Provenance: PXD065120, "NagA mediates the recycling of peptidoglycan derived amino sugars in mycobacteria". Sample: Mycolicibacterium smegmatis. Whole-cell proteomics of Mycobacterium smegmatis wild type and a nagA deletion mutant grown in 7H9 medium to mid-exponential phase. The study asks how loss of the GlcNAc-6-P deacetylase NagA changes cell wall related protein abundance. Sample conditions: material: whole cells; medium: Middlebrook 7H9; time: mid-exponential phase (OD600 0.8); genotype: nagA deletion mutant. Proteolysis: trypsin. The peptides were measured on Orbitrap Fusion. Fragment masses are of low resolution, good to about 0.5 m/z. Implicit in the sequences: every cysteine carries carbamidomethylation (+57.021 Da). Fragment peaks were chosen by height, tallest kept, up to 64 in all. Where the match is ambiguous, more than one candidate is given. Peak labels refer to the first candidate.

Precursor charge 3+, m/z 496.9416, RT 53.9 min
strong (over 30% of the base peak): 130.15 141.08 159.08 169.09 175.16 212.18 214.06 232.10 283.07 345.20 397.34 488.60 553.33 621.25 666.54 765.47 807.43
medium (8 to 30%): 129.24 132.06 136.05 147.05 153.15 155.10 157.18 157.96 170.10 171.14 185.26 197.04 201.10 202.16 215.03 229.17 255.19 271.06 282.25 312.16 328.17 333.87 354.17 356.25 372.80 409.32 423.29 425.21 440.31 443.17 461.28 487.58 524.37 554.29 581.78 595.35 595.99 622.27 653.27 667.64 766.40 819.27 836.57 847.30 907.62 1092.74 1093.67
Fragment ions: y(1) at 175.16; y(2) at 312.16; y(3) at 440.31; y(4) at 553.33; y(5) at 666.54; y(5)++ at 333.87; y(6) at 765.47; y(7) at 836.57; y(8) at 907.62; y(11) at 1092.74; y(12)++ at 595.35; b(2) at 169.09; b(8) at 653.27; y(3)-NH3 at 423.29; a(2) at 141.08; b(4) or y(12)+++ at 397.34; y(4) 13C at 554.29; y(5) 13C at 667.64; y(6) 13C at 766.40; y(11) 13C at 1093.67
Suggested sequence: APMPGGAAAVLLQHR
Estimated confidence: 0.99
PTMs: none
Molecular formula: C65H109N21O17S
Share of listed intensity explained: 33%
Backbone bonds with an ion: 11 of 14
Measured neutral mass: 1487.803 Da